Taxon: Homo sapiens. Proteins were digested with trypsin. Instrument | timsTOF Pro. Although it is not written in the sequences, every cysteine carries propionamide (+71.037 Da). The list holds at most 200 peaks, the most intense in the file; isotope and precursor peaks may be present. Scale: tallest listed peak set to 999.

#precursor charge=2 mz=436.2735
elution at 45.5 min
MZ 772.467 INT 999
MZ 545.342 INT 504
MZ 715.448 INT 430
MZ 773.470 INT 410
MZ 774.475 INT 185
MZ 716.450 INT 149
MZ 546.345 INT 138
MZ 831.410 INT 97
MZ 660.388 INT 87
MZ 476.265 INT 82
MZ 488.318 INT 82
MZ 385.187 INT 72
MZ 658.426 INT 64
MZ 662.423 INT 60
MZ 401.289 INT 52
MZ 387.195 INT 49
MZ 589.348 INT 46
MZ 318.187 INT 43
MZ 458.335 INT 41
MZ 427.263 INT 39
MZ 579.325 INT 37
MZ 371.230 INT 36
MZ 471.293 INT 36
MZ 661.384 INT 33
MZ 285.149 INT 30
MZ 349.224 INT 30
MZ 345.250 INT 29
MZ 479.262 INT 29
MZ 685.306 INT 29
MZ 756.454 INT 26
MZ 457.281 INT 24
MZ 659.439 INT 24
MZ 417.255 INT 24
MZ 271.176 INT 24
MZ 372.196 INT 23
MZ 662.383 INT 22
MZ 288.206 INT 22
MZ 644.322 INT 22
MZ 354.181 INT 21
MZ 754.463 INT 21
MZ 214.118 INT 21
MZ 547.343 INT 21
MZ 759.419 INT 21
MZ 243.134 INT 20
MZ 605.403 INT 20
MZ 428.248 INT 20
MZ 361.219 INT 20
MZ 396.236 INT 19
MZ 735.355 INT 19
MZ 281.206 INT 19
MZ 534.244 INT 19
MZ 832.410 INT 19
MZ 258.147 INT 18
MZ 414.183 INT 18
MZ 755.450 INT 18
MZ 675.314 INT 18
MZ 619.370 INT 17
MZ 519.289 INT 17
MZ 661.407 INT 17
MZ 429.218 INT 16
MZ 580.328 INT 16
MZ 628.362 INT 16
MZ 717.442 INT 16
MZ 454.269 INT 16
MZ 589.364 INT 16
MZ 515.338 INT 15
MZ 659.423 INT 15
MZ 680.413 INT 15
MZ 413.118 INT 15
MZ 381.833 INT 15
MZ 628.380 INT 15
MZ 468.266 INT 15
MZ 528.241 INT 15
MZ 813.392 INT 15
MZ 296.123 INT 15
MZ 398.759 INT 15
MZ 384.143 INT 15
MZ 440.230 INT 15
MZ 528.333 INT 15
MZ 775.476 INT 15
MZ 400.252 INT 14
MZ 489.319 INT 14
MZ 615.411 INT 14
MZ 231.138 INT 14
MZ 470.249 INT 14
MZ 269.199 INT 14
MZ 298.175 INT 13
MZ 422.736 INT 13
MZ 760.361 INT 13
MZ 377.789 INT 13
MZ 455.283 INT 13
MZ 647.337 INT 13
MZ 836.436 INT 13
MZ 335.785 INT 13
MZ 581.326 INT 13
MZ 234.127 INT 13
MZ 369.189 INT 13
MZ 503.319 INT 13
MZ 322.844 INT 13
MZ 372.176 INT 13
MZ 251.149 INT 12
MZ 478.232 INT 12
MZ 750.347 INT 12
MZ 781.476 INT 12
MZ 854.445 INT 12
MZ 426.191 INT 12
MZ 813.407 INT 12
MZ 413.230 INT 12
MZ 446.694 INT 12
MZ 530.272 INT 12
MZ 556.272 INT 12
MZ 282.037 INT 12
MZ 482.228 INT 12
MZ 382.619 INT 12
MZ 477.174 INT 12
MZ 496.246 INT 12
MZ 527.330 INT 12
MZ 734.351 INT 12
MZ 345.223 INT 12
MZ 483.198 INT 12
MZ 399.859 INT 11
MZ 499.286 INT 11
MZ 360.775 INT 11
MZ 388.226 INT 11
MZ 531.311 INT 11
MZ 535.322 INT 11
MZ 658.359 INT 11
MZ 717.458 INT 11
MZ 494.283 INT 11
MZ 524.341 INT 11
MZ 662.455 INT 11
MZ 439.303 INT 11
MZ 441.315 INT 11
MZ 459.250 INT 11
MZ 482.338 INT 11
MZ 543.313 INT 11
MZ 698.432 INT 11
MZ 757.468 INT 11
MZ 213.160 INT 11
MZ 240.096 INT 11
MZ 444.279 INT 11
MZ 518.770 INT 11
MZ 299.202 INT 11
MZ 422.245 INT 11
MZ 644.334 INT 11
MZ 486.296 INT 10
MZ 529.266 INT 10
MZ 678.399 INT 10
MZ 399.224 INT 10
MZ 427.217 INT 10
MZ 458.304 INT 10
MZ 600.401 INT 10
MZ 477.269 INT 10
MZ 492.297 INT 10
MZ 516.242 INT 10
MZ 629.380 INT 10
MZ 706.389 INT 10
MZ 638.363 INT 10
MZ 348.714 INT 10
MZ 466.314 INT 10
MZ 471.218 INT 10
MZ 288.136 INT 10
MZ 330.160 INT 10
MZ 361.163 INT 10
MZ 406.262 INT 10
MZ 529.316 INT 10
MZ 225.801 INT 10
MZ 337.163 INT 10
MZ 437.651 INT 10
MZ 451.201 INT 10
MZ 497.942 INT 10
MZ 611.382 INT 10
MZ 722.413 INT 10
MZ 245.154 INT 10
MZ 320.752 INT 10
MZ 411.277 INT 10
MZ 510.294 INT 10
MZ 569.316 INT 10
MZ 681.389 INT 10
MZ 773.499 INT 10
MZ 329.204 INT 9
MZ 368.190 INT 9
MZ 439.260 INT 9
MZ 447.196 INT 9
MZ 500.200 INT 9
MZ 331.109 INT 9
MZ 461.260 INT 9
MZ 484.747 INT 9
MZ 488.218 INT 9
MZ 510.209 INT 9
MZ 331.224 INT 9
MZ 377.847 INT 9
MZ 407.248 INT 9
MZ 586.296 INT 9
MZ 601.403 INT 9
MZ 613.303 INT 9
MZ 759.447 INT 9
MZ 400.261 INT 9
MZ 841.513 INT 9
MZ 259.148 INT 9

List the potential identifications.
  VGGLGSIIR (prob. 99%)

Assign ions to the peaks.
288.206	y2+
401.289	y3+
488.318	y4+
545.342	y5+
658.426	y6+
715.448	y7+
772.467	y8+
214.118	b3+
271.176	y2-NH3+
471.293	y4-NH3+
527.330	y5-H2O+
698.432	y7-NH3+
349.224	y7-H2O++
754.463	y8-H2O+
755.450	y8-NH3+
427.263	p-H2O++
258.147	int. LGS
371.230	int. LGSI
489.319	y4+ 13C
546.345	y5+ 13C
547.343	y5+ 13C2
716.450	y7+ 13C
717.458	y7+ 13C2
773.470	y8+ 13C
774.475	y8+ 13C2
775.476	y8+ 13C3